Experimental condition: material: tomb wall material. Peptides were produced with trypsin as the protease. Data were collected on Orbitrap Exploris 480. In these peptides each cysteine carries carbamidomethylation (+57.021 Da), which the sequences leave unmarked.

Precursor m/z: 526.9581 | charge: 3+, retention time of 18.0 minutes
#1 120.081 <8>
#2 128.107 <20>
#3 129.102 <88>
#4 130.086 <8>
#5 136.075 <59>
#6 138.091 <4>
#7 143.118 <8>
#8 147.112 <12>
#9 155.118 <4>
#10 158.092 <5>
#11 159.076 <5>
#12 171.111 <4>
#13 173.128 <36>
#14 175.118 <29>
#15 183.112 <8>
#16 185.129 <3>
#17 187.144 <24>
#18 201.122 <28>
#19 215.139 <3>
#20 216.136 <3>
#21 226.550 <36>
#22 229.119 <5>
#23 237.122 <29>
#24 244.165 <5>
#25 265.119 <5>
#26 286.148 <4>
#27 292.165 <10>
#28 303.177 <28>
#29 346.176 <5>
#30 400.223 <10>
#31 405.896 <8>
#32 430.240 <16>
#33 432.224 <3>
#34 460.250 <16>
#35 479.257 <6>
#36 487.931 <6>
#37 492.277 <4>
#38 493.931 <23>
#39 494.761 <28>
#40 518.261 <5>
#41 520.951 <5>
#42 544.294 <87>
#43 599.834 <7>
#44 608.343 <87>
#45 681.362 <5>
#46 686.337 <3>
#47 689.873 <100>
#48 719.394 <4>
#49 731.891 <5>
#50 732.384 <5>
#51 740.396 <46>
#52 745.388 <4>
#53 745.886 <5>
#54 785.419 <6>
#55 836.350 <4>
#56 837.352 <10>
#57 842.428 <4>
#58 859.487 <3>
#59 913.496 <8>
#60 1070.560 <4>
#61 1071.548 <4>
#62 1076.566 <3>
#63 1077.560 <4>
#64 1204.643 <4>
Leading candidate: VTYKVEATRVEQR (near certain)
PTMs: none
Chemical formula: C68H115N21O22
Theoretical neutral mass: 1577.8526 Da
Share of listed intensity explained: 67%
Backbone bonds with an ion: 8 of 12
Order not fixed by the main ion series: A7-E11
Assigned peaks:
- y(11)^2, 689.873
- y(10)^2, 608.343
- y(9)^2, 544.294
- Imm-Y, 136.075
- y(12)^2, 740.396
- a(2), 173.128
- internal TY-CO, 237.122
- y(1), 175.118
- b(2), 201.122
- y(8)^2, 494.761
- y(2), 303.177
- y(12)^3, 493.931
- y(11)^3, 460.250
- y(7)^2, 430.240
- internal YK, 292.165
- b(2)-H2O, 183.112
- y(10)^3, 405.896
- y(10)-NH3^2, 599.834
- y(11)-NH3^2, 681.362
- internal VE, 229.119
- y(12)-NH3^2, 731.891
- prec-H2O^3, 520.951
- internal TY, 265.119
- b(3)-H2O, 346.176
- y(1)-NH3, 158.092
- y(2)-NH3, 286.148
- y(9)-NH3, 1070.560
- b(4), 492.277